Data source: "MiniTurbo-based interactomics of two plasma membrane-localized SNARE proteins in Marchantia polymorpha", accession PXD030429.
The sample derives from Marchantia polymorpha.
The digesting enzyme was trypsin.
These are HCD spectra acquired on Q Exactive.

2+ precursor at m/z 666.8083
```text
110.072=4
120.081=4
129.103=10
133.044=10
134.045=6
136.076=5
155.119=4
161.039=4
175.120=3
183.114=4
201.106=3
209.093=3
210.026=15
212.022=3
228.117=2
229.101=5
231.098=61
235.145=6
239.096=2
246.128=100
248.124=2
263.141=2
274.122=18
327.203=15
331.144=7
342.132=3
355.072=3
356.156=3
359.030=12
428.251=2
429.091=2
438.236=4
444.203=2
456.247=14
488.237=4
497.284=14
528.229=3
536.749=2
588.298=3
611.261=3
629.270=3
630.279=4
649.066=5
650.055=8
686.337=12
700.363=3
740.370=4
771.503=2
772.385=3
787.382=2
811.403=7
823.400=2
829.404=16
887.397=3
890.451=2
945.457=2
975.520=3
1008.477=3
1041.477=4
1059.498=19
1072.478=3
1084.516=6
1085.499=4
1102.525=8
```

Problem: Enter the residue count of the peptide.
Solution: Its length is 13 residues.

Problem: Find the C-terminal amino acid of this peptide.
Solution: D = aspartate.

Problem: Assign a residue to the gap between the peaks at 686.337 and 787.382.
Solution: Measured gap 101.045 versus residue mass 101.048: a match to threonine (T).

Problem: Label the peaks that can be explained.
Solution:
  134.05 y1 +D
  231.10 y2 +P
  488.24 y4 +KE
  686.34 y6 +PT
  787.38 y7 +T
  945.46 y9 +GT
  1059.50 y11 +GG
  274.12 b2 +C(+57.02)I
  331.14 b3 +G
  1102.53 b11
  342.13 y3-H2O
  528.23 b6-H2O
  629.27 b7-H2O
  1084.52 b11-H2O
  1085.50 b11-NH3
  133.04 a1
  246.13 a2
  327.20 internal PTK
  428.25 internal TPTK
  456.25 internal PTKE

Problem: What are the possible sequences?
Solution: C(+57.02)IGGGTTPTKEPD (prob. 99%)

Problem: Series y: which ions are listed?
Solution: y1, y2, y4, y6, y7, y9 and y11.

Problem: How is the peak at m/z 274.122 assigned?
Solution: m/z 274.122 is identified as b2, representing the first 2 residues (CI), charge 1+.